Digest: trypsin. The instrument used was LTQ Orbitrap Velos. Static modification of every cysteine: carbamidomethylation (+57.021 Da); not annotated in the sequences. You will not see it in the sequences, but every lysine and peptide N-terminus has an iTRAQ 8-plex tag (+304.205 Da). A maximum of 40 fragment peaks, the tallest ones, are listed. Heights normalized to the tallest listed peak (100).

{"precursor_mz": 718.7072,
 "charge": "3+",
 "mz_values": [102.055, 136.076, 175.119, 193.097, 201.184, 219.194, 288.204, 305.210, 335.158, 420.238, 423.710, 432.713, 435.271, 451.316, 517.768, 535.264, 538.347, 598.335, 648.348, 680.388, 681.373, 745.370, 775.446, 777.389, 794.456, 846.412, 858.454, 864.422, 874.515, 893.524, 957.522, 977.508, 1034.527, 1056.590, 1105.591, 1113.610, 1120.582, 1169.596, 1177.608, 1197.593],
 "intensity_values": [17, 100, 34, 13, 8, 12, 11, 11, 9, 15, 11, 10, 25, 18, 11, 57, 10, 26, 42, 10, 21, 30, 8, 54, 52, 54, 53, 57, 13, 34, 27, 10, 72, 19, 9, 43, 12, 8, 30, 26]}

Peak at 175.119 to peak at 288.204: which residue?
The peaks are 113.085 apart, matching leucine or isoleucine (L/I) with residue mass 113.084.

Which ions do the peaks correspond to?
175.12 y_1, 288.20 y_2, 435.27 y_3, 598.34 y_4, 745.37 y_5, 858.45 y_6, 957.52 y_7, 1120.58 y_8, 1177.61 y_9, 420.24 b_1, 535.26 b_2, 648.35 b_3, 777.39 b_4, 864.42 b_5, 977.51 b_6, 1034.53 b_7, 1197.59 b_8, 681.37 y_5-64, 794.46 y_6-64, 893.52 y_7-64, 1056.59 y_8-64, 1113.61 y_9-64, 846.41 b_5-18, 1169.60 a_8, 102.06 imm E, 136.08 imm Y, 305.21 whole tag

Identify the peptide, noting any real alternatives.
DDLESLGYVLM(+15.99)YFIR
Match confidence: confident
Other candidates: none close

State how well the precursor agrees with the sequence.
The deviation from the calculated m/z of 718.7080 is -1.1 ppm.